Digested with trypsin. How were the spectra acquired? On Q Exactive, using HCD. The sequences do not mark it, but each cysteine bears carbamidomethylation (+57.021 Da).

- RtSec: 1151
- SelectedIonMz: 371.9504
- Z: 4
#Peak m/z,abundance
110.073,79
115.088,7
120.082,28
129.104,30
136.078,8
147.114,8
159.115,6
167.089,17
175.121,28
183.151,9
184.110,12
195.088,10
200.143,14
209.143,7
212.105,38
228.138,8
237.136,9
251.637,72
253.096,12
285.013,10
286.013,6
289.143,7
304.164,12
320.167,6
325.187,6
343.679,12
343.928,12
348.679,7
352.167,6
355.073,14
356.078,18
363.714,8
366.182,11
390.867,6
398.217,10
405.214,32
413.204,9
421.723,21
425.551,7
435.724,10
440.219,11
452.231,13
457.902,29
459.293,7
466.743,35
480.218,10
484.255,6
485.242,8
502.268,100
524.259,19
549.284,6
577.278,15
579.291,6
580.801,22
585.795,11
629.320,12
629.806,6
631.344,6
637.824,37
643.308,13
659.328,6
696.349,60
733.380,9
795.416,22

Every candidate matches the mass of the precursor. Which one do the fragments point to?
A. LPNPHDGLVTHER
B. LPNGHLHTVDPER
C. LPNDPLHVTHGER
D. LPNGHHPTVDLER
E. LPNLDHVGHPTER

Candidate E.

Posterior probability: 0.99
Assigned peaks:
110.073,imm(H)
175.121,y1
183.151,a2
184.110,int. PN-CO
195.088,int. GH
200.143,int. NL-CO
209.143,int. HV-CO
212.105,int. PN
228.138,int. NL
237.136,int. HV
251.637,y4 2+
253.096,int. DH
304.164,y2
320.167,y5 2+
325.187,b3
343.679,y12 4+
343.928,y12 4+ 13C
348.679,y6 2+
352.167,int. DHV
366.182,int. LDH
398.217,y7 2+
405.214,y3
425.551,y11 3+
440.219,int. PNLD
457.902,y12 3+
466.743,y8 2+
484.255,y4-H2O
485.242,y4-NH3
502.268,y4
524.259,y9 2+
577.278,int. PNLDH
580.801,y10 2+
637.824,y11 2+
696.349,y6
795.416,y7